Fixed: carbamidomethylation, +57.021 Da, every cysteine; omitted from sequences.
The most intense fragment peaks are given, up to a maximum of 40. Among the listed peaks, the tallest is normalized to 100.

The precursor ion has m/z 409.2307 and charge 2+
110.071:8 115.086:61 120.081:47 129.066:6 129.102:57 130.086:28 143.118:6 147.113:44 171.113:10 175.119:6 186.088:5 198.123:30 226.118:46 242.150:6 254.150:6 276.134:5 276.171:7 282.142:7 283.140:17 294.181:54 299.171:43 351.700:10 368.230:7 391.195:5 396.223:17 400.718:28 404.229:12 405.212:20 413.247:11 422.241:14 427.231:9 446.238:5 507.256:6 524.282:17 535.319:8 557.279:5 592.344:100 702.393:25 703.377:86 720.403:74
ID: PQGLQFK, near certain, 99%
Mass error: -3.1 ppm
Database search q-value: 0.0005
Observed mass: 816.447 Da
Assignments: [(120.081, "Imm-F"), (129.102, "y1-H2O+"), (130.086, "y1-NH3+"), (143.118, "internal-GL-CO"), (147.113, "y1+"), (171.113, "internal-GL"), (186.088, "internal-QG"), (198.123, "a2+"), (226.118, "b2+"), (242.150, "internal-LQ"), (276.134, "internal-QF"), (276.171, "y2-H2O+"), (283.140, "b3+"), (294.181, "y2+"), (299.171, "internal-QGL"), (368.230, "a4+"), (396.223, "b4+"), (400.718, "parent-NH3++"), (404.229, "y3-H2O+"), (405.212, "y3-NH3+"), (422.241, "y3+"), (427.231, "internal-QGLQ"), (446.238, "internal-GLQF"), (507.256, "b5-NH3+"), (524.282, "b5+"), (535.319, "y4+"), (592.344, "y5+"), (703.377, "y6-NH3+"), (720.403, "y6+")]

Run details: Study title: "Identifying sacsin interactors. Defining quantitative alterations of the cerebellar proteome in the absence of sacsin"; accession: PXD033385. Species in the dataset: Homo sapiens and Mus musculus. The sample: strain: C57BL/6; material: cerebellum; genotype: wild type; extract: whole tissue lysate (8 M urea); method: Orbitrap Exploris 480. Digestion was done with trypsin. Frag. method: HCD.